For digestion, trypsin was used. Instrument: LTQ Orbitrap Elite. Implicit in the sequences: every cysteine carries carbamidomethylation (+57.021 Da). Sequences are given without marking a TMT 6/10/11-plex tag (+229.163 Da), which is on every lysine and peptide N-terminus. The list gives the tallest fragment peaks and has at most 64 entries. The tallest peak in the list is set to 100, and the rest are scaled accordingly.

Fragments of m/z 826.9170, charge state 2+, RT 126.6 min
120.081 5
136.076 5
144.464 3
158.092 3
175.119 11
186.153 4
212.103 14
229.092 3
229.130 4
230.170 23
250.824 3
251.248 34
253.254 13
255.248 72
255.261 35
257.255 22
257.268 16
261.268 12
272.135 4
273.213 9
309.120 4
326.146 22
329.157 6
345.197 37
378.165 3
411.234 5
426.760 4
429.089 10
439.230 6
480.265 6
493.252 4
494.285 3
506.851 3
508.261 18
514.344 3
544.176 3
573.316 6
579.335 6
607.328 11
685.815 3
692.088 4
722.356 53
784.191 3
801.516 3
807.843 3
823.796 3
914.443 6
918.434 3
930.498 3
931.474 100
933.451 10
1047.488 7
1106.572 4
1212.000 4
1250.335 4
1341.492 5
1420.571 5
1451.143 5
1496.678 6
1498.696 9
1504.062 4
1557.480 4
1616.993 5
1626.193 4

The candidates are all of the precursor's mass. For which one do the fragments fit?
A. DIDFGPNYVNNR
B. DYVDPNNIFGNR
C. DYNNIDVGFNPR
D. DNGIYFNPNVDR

B = DYVDPNNIFGNR. Matched b and y ion counts: 4 for A, 9 for B, 3 for C and 2 for D.

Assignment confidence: confident
Ion assignments: 931.474: y8; 722.356: b4; 345.197: b1; 230.170: cleaved tag; 326.146: internal-PNN; 508.261: b2; 212.103: internal-PN; 175.119: y1; 607.328: b3; 933.451: b6; 1047.488: b7; 579.335: a3; 439.230: internal-PNNI; 914.443: y8-NH3; 480.265: a2; 329.157: y3-NH3; 120.081: F immonium; 136.076: Y immonium; 272.135: y2-NH3; 493.252: y4; 378.165: internal-YVD; 158.092: y1-NH3; 229.092: internal-NN